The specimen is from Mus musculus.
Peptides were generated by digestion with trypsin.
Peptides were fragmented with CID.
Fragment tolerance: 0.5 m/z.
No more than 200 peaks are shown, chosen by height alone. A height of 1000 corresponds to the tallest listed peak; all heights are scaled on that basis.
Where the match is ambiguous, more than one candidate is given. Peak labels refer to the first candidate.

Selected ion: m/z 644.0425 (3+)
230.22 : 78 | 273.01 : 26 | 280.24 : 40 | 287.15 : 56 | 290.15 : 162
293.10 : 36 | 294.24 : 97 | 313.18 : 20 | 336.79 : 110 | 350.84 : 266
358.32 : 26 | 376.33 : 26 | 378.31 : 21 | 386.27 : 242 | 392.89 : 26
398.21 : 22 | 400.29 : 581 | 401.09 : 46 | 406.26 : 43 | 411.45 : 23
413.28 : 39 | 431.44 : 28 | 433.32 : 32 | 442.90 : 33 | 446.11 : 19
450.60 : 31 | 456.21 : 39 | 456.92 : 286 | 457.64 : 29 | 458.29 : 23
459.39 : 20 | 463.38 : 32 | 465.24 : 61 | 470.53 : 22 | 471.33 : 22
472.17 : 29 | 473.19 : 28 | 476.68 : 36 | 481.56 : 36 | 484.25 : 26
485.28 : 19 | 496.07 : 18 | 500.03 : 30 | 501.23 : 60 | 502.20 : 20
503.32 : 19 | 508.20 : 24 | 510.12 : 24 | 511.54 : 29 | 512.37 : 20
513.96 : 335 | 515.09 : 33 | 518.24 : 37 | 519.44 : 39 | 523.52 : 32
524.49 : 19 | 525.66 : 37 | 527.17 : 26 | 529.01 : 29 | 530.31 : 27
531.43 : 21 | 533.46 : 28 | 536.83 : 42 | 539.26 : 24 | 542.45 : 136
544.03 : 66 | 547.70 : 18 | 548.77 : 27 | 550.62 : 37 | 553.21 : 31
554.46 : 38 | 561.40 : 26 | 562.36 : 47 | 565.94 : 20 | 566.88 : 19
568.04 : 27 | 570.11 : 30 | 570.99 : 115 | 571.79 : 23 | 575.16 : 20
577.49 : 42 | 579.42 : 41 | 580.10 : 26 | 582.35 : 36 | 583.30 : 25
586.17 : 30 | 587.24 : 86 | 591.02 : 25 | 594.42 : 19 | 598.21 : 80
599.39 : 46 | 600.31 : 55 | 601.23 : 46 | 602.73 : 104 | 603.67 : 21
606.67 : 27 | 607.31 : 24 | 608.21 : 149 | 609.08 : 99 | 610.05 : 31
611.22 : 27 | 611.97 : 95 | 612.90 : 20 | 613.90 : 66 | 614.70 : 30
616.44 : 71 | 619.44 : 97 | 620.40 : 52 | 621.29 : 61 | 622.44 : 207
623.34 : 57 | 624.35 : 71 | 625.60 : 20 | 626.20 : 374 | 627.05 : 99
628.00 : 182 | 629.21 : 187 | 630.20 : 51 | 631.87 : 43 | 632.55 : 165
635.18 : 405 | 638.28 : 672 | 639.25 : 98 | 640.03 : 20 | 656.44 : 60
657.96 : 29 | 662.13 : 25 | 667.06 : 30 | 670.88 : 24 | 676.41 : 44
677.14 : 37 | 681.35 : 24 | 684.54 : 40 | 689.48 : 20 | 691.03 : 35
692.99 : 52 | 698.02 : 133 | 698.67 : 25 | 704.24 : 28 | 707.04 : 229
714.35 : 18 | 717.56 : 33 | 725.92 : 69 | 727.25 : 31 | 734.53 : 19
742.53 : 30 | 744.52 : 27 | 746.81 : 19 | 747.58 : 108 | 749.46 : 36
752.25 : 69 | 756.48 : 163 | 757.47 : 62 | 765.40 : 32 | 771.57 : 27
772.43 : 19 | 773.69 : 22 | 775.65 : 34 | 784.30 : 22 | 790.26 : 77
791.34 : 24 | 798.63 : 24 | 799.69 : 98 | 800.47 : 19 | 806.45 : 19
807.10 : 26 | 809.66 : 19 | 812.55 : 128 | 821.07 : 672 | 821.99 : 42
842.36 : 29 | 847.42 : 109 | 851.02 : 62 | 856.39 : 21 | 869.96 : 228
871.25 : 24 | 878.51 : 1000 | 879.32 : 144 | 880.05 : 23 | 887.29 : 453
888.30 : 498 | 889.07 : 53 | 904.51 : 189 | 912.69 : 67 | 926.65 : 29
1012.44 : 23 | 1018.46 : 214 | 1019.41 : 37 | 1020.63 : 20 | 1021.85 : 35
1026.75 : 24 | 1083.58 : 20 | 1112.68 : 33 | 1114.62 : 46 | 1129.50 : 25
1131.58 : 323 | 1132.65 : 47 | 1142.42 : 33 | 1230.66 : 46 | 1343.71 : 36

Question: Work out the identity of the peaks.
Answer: {"290.15": "y2", "294.24": "b1++", "350.84": "b2++", "400.29": "b3++", "456.92": "b4++", "513.96": "b5++", "518.24": "y4", "542.45": "b6++", "570.99": "b7++", "587.24": "b1", "619.44": "y5", "620.40": "y5 13C", "628.00": "b8++", "638.28": "prec-H2O+++", "676.41": "y6", "698.02": "b10-H2O++", "707.04": "b10++", "747.58": "b11-H2O++", "756.48": "b11++", "799.69": "b3", "821.07": "b12++", "847.42": "y8", "869.96": "b13-NH3++ or b13-H2O++", "878.51": "b13++", "904.51": "y9", "912.69": "b4", "1018.46": "y10", "1019.41": "y10 13C", "1026.75": "b5", "1131.58": "y11", "1132.65": "y11 13C", "1230.66": "y12", "1343.71": "y13"}

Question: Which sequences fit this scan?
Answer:
1. [TMT6plex]-K[TMT6plex]LVINGGNGTVEDR	almost certain, 99%

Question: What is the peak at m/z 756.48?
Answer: Ion: b11++. m/z: 756.48. Corresponds to the first 11 residues (KLVINGGNGTV), charge 2+.

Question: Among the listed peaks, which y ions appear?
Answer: y2, y4, y5, y6, y8, y9, y10, y11, y12 and y13.